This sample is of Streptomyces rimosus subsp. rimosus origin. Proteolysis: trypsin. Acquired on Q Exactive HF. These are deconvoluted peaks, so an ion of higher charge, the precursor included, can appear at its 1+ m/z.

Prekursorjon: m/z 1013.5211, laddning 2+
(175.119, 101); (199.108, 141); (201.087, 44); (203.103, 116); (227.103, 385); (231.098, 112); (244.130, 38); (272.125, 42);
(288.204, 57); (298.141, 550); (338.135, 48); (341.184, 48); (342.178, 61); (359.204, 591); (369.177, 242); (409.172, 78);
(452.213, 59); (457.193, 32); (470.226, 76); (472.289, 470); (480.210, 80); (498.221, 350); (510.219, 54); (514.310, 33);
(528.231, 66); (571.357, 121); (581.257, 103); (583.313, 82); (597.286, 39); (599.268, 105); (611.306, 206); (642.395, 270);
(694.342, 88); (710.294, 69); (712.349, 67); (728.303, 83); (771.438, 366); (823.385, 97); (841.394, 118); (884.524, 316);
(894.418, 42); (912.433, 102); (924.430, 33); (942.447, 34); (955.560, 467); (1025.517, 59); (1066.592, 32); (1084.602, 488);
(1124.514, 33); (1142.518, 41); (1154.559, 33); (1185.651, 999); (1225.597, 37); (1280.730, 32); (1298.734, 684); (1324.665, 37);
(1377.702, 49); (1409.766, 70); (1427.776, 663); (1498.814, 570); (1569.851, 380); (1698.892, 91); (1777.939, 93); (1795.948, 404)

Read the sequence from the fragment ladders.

For precursor m/z 1013.5211 and charge 2+: neutral mass 2025.028 Da.

The y-ion series, read from the C-terminus, with a start of 19.018 (water plus a proton):
y1 175.119: +156.101 = R
y3 359.204: +184.085 = a mass that would fit P + S
y4 472.289: +113.085 = L/I
y5 571.357: +99.068 = V
y6 642.395: +71.038 = A
y7 771.438: +129.043 = E
y8 884.524: +113.086 = L/I
y9 955.560: +71.036 = A
y10 1084.602: +129.042 = E
y11 1185.651: +101.049 = T
y12 1298.734: +113.083 = L/I
y13 1427.776: +129.042 = E
y14 1498.814: +71.038 = A
y15 1569.851: +71.037 = A
y16 1698.892: +129.041 = E
y17 1795.948: +97.056 = P
What remains between the final y ion and the whole peptide (MH+)? 230.09 = a mass that would fit E + T

b fragments, read from the N-terminus, starting with one proton (1.007):
b2 231.098: +230.091 = a mass that would fit E + T, or M + V
b4 457.193: +226.095 = a mass that would fit E + P
b5 528.231: +71.038 = A
b6 599.268: +71.037 = A
b8 841.394: +242.126 = a mass that would fit E + L/I, or K + N
b9 942.447: +101.053 = T
b11 1142.518: +200.071 = a mass that would fit A + E

Together the steps give (230.091 Da)PEAAELTEALEAVL(184.085 Da)R, with each open stretch written as its mass. Any L could be I.

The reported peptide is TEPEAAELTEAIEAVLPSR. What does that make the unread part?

230.091 = TE (calculated 230.090)
184.085 = PS (calculated 184.085)
The peptide's calculated mass is 2025.027 Da.

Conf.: 99%
Peak assignments: 175.119 y1, 199.108 internal EP-28, 201.087 internal EA, 203.103 a2, 227.103 internal EP, 231.098 b2, 272.125 internal EAA, 298.141 internal PEA, 342.178 y3-17, 359.204 y3, 369.177 internal PEAA, 457.193 b4, 472.289 y4, 498.221 internal PEAAE, 510.219 b5-18, 528.231 b5, 571.357 y5, 581.257 b6-18, 599.268 b6, 611.306 internal PEAAEL, 642.395 y6, 710.294 b7-18, 771.438 y7, 823.385 b8-18, 841.394 b8, 884.524 y8, 924.430 b9-18, 942.447 b9, 955.560 y9, 1066.592 y10-18, 1084.602 y10, 1124.514 b11-18, 1142.518 b11, 1185.651 y11, 1280.730 y12-18, 1298.734 y12, 1409.766 y13-18, 1427.776 y13, 1498.814 y14, 1569.851 y15, 1698.892 y16, 1777.939 y17-18, 1795.948 y17